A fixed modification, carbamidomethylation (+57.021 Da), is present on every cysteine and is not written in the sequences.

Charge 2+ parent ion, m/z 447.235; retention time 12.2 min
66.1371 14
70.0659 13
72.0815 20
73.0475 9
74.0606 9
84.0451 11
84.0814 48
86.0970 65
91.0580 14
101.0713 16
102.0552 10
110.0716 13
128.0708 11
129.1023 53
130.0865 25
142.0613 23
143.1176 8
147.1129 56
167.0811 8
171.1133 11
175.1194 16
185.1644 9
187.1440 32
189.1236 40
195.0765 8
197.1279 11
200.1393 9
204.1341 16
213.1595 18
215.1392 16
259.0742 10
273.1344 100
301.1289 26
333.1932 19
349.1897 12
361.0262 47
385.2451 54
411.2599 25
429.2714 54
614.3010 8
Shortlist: {"KESESVSK": "60%"}
Matched peaks: y1 at 147.1129, y1-18 at 129.1023, y1-17 at 130.0865, immonium V at 72.0815, immonium E-18 at 84.0451, immonium K-17 at 84.0814, immonium E at 102.0552

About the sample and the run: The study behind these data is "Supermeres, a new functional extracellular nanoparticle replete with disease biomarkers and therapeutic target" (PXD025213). Derived from Homo sapiens. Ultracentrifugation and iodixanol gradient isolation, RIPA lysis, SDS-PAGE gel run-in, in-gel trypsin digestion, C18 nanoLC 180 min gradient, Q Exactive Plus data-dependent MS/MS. The proteins had been digested by trypsin. MS instrument: Q Exactive Plus | fragmentation: HCD.